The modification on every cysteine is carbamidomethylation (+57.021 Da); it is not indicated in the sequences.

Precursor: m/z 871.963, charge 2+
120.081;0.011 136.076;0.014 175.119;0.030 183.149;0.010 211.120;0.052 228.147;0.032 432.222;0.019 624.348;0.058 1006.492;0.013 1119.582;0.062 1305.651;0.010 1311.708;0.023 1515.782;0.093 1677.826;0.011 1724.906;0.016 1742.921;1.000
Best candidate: ARPIADLVAQFEAGER (90%)
PTMs: none
Elemental formula: C76H123N23O24
Calculated monoisotopic mass: 1741.9111 Da
Share of listed intensity explained: 97%
Bond coverage: 6 of 15
Organism: Streptomyces rimosus
Neutral mass: 1741.911 Da
Stretches of unproven order: A1-R2, P3-I4, A5-D6, V8-E12, A13-E15
Peaks accounted for: 120.081 [imm. F]; 175.119 [y1]; 211.120 [b2-NH3]; 228.147 [b2]; 432.222 [y4]; 624.348 [b6]; 1006.492 [y9]; 1119.582 [y10]; 1305.651 [y12]; 1311.708 [b12]; 1515.782 [y14]; 1742.921 [precursor]

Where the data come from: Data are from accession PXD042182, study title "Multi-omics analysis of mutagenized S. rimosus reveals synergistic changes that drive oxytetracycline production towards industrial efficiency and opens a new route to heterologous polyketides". The sample material stems from Streptomyces rimosus subsp. rimosus. Sample conditions: material: cells. Proteolytic enzyme: trypsin. Acquisition was done on Q Exactive HF. Fragments with a clear isotope pattern were recalculated as singly charged ions.